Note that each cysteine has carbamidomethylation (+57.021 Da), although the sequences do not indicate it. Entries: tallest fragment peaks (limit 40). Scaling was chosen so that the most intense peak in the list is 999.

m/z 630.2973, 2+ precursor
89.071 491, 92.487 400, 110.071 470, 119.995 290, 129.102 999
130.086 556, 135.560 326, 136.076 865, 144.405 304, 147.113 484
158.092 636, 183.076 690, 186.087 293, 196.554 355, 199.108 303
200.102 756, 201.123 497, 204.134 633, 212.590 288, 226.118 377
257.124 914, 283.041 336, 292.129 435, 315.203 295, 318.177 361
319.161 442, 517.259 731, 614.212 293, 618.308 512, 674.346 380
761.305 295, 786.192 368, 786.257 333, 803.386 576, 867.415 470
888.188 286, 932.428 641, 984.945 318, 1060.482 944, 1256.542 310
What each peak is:
y1-NH3	158.092
b2-NH3	183.076
b2	200.102
b3	257.124
y5	674.346
y6	803.386
y7	932.428
y9	1060.482
Sequences that fit:
* AQGAEEELEQR - almost certain
Molecular formula: C50H82N16O22 | Theoretical neutral mass: 1258.5790 Da | Precursor error: +0.9 ppm | Bond coverage: 5 of 10 | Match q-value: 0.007 | Source protein: Golgin B1 (golgb1, A0A671VXN4) | Residues: 2398-2408

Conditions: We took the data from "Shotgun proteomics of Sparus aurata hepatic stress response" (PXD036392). The sample under study is from Sparus aurata. Digest: trypsin. The instrument in this experiment was Q Exactive.